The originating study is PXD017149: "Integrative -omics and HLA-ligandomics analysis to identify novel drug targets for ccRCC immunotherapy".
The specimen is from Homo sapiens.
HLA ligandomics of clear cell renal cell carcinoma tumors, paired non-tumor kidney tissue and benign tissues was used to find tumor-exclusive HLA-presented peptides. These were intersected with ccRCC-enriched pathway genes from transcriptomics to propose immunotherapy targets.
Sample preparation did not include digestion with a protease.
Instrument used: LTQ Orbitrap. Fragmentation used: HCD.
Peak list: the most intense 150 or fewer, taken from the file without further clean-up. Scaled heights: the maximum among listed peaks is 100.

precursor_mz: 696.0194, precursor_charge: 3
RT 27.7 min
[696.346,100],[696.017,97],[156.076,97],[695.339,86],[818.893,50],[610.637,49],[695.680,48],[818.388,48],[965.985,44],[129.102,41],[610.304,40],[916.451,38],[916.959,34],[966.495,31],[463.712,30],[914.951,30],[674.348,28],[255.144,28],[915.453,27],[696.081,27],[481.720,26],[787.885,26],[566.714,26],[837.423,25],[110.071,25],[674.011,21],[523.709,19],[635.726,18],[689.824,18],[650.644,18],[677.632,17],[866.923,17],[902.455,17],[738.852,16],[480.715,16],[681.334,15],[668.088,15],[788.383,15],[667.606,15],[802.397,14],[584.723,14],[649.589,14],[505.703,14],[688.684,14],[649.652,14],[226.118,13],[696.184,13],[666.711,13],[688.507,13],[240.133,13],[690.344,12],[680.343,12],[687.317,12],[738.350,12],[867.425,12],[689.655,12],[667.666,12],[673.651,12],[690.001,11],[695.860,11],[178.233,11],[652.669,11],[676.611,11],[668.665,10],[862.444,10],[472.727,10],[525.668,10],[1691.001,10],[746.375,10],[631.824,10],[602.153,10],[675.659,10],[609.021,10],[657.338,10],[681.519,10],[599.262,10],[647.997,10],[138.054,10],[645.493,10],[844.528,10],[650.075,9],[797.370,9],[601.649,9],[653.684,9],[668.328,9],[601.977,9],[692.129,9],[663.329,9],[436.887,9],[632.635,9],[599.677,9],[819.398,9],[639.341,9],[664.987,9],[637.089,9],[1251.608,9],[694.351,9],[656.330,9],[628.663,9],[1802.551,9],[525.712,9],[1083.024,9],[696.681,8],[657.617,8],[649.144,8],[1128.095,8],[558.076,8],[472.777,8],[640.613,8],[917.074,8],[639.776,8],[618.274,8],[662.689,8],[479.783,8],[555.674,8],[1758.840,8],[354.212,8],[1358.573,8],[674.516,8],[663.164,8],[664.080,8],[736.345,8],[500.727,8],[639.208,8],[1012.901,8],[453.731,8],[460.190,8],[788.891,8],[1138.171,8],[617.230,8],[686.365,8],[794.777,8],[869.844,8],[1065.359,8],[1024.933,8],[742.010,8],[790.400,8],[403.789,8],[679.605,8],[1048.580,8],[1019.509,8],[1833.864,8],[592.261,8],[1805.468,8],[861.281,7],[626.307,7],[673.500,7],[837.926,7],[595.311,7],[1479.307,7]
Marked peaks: 156.076 (y1), 255.144 (y2), 354.212 (y3), 694.351 (y6), 1251.608 (y11), 626.307 (y11++), 738.350 (y13++), 802.397 (y14++), 914.951 (y16++), 610.304 (y16+++), 647.997 (y17+++), 639.341 (b12++), 818.388 (b15++), 866.923 (b16++), 916.451 (b17++), 965.985 (b18++), 240.133 (b3-H2O), 690.344 (precursor-NH3+++), 696.017 (precursor+++), 110.071 (immonium H), 610.637 (y16+++ M+1), 696.346 (precursor+++ M+1), 696.681 (precursor+++ M+2), 738.852 (y13++ M+1), 818.893 (b15++ M+1), 819.398 (b15++ M+2), 867.425 (b16++ M+1), 915.453 (y16++ M+1), 916.959 (b17++ M+1), 966.495 (b18++ M+1)
Hits:
* GSLPQKSHGRTQDENPVVH	99%
Modifications: none
Molecular formula: C87H140N30O30
Precursor mass error: +0.6 ppm
Explained intensity: 38%
Cleavages seen: 11 of 18
Source protein: Myelin basic protein (MBP, P02686)
Taxon: Homo sapiens
Order taken from the database: G1-S2, P4-Q5, S7-H8, G9-Q12, E14-N15